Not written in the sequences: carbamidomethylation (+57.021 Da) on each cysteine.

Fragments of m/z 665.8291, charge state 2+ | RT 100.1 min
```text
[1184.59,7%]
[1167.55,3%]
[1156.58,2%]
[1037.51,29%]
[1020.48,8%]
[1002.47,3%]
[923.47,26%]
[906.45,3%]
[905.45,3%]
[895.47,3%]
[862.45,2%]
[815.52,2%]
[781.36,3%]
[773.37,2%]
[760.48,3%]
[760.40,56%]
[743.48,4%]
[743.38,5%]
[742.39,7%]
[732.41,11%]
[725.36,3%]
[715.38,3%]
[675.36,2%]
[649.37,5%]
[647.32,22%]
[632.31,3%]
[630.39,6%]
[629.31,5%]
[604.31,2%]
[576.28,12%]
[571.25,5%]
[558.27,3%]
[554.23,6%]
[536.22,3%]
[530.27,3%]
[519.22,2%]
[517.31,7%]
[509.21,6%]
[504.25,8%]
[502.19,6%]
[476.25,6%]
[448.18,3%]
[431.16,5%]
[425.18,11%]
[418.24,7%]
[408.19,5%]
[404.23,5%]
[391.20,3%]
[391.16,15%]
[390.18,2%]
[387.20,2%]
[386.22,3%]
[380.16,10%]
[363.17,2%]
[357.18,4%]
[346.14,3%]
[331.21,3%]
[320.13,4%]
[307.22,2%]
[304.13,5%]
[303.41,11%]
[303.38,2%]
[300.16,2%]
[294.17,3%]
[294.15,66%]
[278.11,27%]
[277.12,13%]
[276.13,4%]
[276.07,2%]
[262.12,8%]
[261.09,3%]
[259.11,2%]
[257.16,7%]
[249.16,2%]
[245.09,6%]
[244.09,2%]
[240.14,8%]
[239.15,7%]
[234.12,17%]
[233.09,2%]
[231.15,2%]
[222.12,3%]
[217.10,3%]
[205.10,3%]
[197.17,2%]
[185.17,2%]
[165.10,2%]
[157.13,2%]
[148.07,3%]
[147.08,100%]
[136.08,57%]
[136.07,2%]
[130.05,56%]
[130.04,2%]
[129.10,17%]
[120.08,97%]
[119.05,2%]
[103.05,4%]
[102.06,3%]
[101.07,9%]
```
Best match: KQFGDAIYNFQ (confidence 99%)
Modified residues: none | Calculated mass: 1329.6354 Da | Bonds covered: 8 of 10
Ion assignments:
ion	m/z
y1+	147.08
imm F	120.08
y2+	294.15
imm Y	136.08
y1-NH3+	130.05
b7+	760.40
b9+	1037.51
YN internal	278.11
b8+	923.47
b6+	647.32
NF-CO internal	234.12
y3-NH3+	391.16
y2-NH3+	277.12
b5+	576.28
a7+	732.41
YNF internal	425.18
imm Q	101.07
b2-NH3+	240.14
NF internal	262.12
b9-NH3+	1020.48
b2-H2O+	239.15
b10+	1184.59
b2+	257.16
b7-H2O+	742.39
y4-NH3+	554.23
b3+	404.23
y4+	571.25
b7-NH3+	743.38
b6-H2O+	629.31
y3+	408.19
FGD internal	320.13
y2-H2O+	276.13
GDAI internal	357.18
b3-H2O+	386.22
b5-H2O+	558.27
b10-NH3+	1167.55
a8+	895.47
IYN internal	391.20
b8-H2O+ iso1	906.45
FG internal	205.10
b8-H2O+	905.45
QFGD internal	448.18
GDA internal	244.09
b3-NH3+	387.20
DAI internal	300.16
a10+	1156.58
y3-H2O+	390.18

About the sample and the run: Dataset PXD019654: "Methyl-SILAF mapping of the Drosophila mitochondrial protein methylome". Origin (species): Drosophila melanogaster. Cleaved with trypsin. The technique used to fragment the peptides was HCD.